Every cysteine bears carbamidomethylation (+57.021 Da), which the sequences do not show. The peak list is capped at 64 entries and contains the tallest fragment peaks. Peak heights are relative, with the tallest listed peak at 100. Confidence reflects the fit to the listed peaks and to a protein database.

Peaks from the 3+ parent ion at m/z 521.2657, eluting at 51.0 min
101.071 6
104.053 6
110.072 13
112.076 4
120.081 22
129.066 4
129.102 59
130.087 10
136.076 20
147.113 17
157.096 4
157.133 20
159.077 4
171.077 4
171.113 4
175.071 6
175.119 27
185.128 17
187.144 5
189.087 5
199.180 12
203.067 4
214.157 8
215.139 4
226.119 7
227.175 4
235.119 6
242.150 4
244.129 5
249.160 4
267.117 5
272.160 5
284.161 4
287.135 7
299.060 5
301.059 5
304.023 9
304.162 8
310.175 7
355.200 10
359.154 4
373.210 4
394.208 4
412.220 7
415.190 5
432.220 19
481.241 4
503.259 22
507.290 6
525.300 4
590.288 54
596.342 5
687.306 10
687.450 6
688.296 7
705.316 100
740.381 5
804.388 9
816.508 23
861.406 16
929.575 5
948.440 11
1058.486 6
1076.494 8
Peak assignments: y1 +R 175.119, y2 +E 304.162, y3 +Q 432.220, y4 +A 503.259, y5 +S 590.288, y6 +D 705.316, y7 +V 804.388, y8 +G 861.406, y9 +S 948.440, y11 +GA 1076.494, b2 +IA 185.128, b3 +S 272.160, b4 +T 373.210, y2-NH3 287.135, y3-NH3 415.190, y6-H2O 687.306, y6-NH3 688.296, y11-H2O 1058.486, b4-H2O 355.200, b6-H2O 525.300, b7-H2O 596.342, a2 157.133, internal GA 129.066, internal GV-CO 129.102, internal GV 157.096, internal AS 159.077, internal ST-H2O 171.077, internal IG 171.113, internal DS-CO 175.071, internal TI-CO 187.144, internal ST 189.087, internal DS 203.067, internal TI 215.139, internal SGV-H2O 226.119, internal IGA 242.150, internal SGV 244.129, internal SGVD 359.154, imm. Q 101.071
Suggested sequence: IASTIGASGVDSAQER (near certain, 99%)
Chemical formula: C63H108N20O26
Precursor error: +0.6 ppm
Backbone bonds with an ion: 13 of 15
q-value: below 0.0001
Protein: Arginine biosynthesis bifunctional protein ArgJ (argJ, A0AAI8QI19)
Protein's organism: Helicobacter cinaedi

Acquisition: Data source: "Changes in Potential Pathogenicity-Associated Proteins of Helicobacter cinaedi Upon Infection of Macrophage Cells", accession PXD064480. Sampled organism(s): Helicobacter cinaedi CCUG 18818 = ATCC BAA-847. Conditions of this sample: strain: ATCC BAA-847. The sample was digested using trypsin. MS used: Q Exactive HF.